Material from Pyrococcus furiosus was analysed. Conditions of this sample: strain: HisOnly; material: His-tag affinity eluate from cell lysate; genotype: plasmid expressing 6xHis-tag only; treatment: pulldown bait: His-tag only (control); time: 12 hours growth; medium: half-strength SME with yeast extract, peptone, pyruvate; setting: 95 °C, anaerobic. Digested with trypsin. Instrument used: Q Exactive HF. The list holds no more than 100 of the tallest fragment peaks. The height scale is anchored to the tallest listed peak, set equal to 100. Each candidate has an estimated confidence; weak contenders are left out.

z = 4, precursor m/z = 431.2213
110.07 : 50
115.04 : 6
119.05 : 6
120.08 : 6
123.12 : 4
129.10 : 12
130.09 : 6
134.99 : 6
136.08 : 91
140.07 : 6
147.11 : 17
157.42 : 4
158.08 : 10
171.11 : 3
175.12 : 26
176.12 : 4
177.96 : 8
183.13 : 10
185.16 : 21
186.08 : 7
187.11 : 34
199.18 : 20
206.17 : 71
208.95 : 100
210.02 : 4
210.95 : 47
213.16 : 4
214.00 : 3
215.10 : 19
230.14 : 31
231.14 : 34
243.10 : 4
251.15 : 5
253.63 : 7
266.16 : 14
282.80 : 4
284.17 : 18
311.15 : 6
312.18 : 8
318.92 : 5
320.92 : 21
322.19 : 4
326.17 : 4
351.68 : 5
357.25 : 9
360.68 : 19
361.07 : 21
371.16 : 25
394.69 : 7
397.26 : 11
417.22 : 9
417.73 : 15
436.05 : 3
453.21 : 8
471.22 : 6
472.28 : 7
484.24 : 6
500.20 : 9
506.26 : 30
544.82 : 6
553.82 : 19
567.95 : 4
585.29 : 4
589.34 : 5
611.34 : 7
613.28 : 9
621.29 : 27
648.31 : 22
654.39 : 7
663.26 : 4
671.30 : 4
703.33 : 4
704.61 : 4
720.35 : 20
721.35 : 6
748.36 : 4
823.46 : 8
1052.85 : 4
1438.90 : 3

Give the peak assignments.
y1+ (175.12), y2+ (312.18), y4+ (506.26), y4++ (253.63), y5+ (621.29), y5++ (311.15), y6+ (720.35), y6++ (360.68), y7++ (417.22), b5+ (484.24), b6+ (613.28), y6-NH3+ (703.33), y6-H2O++ (351.68), a6+ (585.29), PGTD internal (371.16), PGTDE internal (500.20), imm. H (110.07), imm. Y (136.08), y1+ 13C (176.12)

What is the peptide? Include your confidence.
IPGTDEYLIVDGHHR, probability 99%

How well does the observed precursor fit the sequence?
The theoretical value, m/z 431.2206, yields a relative error of +1.6 ppm.

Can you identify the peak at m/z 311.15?
The identity of the m/z 311.15 peak is y5++: the last 5 residues (DGHHR), charge 2+.